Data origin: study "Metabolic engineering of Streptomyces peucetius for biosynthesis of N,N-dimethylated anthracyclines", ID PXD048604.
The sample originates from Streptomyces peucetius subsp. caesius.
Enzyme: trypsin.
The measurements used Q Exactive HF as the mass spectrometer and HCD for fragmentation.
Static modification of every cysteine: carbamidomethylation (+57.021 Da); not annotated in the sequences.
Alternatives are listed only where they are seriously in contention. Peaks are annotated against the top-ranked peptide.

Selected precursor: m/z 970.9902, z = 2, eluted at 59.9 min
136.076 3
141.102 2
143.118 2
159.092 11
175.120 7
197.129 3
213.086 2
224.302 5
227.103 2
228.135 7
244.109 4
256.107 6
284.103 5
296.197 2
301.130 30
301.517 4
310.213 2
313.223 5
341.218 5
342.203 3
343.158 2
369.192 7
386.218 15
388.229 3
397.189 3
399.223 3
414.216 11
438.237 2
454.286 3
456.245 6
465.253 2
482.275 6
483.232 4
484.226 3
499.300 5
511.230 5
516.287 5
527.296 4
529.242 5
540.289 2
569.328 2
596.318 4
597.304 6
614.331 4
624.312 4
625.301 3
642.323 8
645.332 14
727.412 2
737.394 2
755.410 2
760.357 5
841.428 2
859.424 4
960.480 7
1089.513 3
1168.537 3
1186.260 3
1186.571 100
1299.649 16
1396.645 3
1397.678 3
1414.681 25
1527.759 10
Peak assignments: 175.12: y1 +R | 388.23: y4 +AAA | 516.29: y5 +Q | 645.33: y6 +E | 760.36: y7 +D | 859.42: y8 +V | 960.48: y9 +T | 1089.51: y10 +E | 1186.57: y11 +P | 1299.65: y12 +L | 1414.68: y13 +D | 1527.76: y14 +I | 244.11: b2 +WG | 301.13: b3 +G | 414.22: b4 +L | 527.30: b5 +I | 642.32: b6 +D | 755.41: b7 +L | 841.43: y8-H2O | 624.31: b6-H2O | 737.39: b7-H2O | 386.22: a4 | 499.30: a5 | 614.33: a6 | 727.41: a7 | 227.10: int. PE | 228.14: int. GGL | 341.22: int. GGLI | 342.20: int. LID | 399.22: int. GLID | 159.09: imm W
Candidate: WGGLIDLPETVDEQAAAR
Conf.: almost certain, 99%
Elemental formula: C85H133N23O29; Theoretical neutral mass: 1939.9640 Da; Error: +1.0 ppm; Backbone bonds with an ion: 14 of 17; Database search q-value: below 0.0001; Neutral mass: 1939.966 Da; Order not fixed by the main ion series: W1-G2